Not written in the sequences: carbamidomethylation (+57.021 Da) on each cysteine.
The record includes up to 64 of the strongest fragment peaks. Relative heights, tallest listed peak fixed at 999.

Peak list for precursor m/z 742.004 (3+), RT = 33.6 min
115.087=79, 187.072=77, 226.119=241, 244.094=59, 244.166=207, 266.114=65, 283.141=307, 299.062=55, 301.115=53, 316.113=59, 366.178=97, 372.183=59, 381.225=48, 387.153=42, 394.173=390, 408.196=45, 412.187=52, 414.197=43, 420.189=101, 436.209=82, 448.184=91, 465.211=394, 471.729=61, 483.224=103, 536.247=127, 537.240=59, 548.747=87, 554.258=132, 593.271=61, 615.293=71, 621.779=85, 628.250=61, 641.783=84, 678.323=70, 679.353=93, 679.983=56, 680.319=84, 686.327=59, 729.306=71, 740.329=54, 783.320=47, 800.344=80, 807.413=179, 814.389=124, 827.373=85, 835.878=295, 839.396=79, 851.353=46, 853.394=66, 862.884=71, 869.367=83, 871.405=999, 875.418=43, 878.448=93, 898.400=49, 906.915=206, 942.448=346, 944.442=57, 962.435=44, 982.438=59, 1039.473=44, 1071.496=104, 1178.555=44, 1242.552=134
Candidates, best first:
  EGPQAAGEELGNEAGAGAM[Oxidation]SHPK [very strong]
PTMs: oxidation on M19
Share of listed intensity explained: 85%
Bonds covered: 17 of 22
Precursor neutral mass: 2222.990 Da
Assignments:
244.166	y2
381.225	y3
615.293	y5
686.327	y6
372.183	y7++
814.389	y8
871.405	y9
436.209	y9++
942.448	y10
471.729	y10++
1071.496	y11
536.247	y11++
593.271	y12++
1242.552	y13
621.779	y13++
678.323	y14++
835.878	y17++
906.915	y19++
679.983	y21+++
187.072	b2
412.187	b4
483.224	b5
554.258	b6
740.329	b8
869.367	b9
982.438	b10
1039.473	b11
226.119	y4-NH3++
679.353	y7-CH4SO
807.413	y9-CH4SO
853.394	y9-H2O
878.448	y10-CH4SO
1178.555	y13-CH4SO
827.373	y17-NH3++
862.884	y18-NH3++
898.400	y19-NH3++
962.435	y20-NH3++
266.114	b3-H2O
394.173	b4-H2O
465.211	b5-H2O
851.353	b9-H2O
244.094	internal NE
283.141	internal GPQ
301.115	internal GNE
316.113	internal GEE
387.153	internal AGEE
414.197	internal ELGN
680.319	y21+++ isotope

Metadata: The sample material stems from Homo sapiens. The protease used was trypsin. Fragmentation technique: HCD.